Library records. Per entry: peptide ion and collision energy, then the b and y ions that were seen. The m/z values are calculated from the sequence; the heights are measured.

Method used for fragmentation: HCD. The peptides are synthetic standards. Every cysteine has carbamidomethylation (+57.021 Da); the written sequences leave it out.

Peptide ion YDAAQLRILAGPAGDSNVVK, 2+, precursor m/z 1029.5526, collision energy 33
147.113=33%[y1+] 246.181=62%[y2+] 279.098=16%[b2+] 345.250=16%[y3+] 350.135=26%[b3+] 421.172=12%[b4+]
459.293=8%[y4+] 546.325=59%[y5+] 549.230=8%[b5+] 635.351=2%[b12++] 661.352=7%[y6+] 662.314=3%[b6+]
670.870=9%[b13++] 718.373=17%[y7+] 756.894=12%[b15++] 800.410=12%[b16++] 818.416=25%[b7+] 854.989=5%[y17++]
857.431=16%[b17++] 886.463=17%[y9+] 890.507=97%[y18++] 906.966=31%[b18++] 931.500=23%[b8+] 943.484=37%[y10+]
948.021=7%[y19++] 956.500=5%[b19++] 1014.521=25%[y11+] 1044.584=77%[b9+] 1115.621=100%[b10+] 1127.605=11%[y12+]
1172.642=58%[b11+] 1240.690=3%[y13+] 1269.695=2%[b12+] 1340.732=27%[b13+] 1396.791=3%[y14+] 1397.754=9%[b14+]
1512.781=44%[b15+] 1599.812=5%[b16+] 1713.855=11%[b17+] 1812.924=5%[b18+]

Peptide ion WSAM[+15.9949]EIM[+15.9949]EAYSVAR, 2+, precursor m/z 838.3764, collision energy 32
175.119=39%[y1+] 246.156=35%[y2+] 274.119=19%[b2+] 345.156=14%[b3+] 345.224=19%[y3+] 432.257=52%[y4+]
492.191=17%[b4+] 595.320=57%[y5+] 621.234=12%[b5+] 666.357=57%[y6+] 745.337=6%[y13++] 795.400=58%[y7+]
942.435=100%[y8+] 1055.519=54%[y9+] 1184.562=44%[y10+] 1331.597=14%[y11+] 1402.634=12%[y12+] 1489.666=15%[y13+]

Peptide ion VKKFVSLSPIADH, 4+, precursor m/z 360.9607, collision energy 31
156.077=100%[y1+] 228.171=4%[b2+] 271.104=31%[y2+] 276.642=11%[y5++] 342.141=75%[y3+] 345.221=3%[b6++]
401.763=5%[b7++] 445.279=14%[b8++] 455.225=15%[y4+] 493.805=3%[b9++] 503.334=3%[b4+] 552.278=4%[y5+]
602.402=4%[b5+] 689.434=8%[b6+] 802.519=2%[b7+] 889.551=3%[b8+]

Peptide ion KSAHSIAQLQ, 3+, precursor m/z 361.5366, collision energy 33
147.076=100%[y1+] 212.619=3%[b4++] 216.134=4%[b2+] 256.135=10%[b5++] 260.160=7%[y2+] 312.677=14%[b6++]
348.195=51%[b7++] 412.225=17%[b8++] 424.230=11%[b4+] 511.262=21%[b5+] 624.346=14%[b6+] 695.383=27%[b7+]
823.442=13%[b8+]

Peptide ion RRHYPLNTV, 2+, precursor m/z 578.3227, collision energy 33
219.134=27%[y2+] 313.210=37%[b2+] 333.177=37%[y3+] 355.696=28%[b5++] 412.238=36%[b6++] 469.259=100%[b7++]
519.783=30%[b8++] 543.314=82%[y5+] 613.332=36%[b4+] 706.377=31%[y6+]

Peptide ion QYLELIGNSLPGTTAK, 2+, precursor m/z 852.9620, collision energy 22
147.113=8%[y1+] 218.150=6%[y2+] 292.129=14%[b2+] 319.198=9%[y3+] 405.213=15%[b3+] 534.256=19%[b4+]
574.320=76%[y6+] 647.340=28%[b5+] 760.424=31%[b6+] 774.436=9%[y8+] 888.479=22%[y9+] 945.500=100%[y10+]
1018.520=7%[b9+] 1058.584=35%[y11+] 1131.604=19%[b10+] 1171.668=16%[y12+] 1300.711=11%[y13+] 1413.795=11%[y14+]

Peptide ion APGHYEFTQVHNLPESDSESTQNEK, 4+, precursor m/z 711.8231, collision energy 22
147.113=4%[y1+] 353.672=15%[y6++] 390.198=6%[y3+] 461.709=7%[y8++] 518.257=6%[y4+] 574.274=7%[b15+++]
603.285=5%[b16+++] 619.305=18%[y5+] 641.627=8%[b17+++] 670.638=24%[b18+++] 706.337=100%[y6+] 747.860=96%[b13++]
835.379=23%[y7+] 860.908=57%[b15++] 904.424=16%[b16++] 922.411=8%[y8+] 961.937=83%[b17++] 1005.453=33%[b18++]
1069.974=19%[b19++]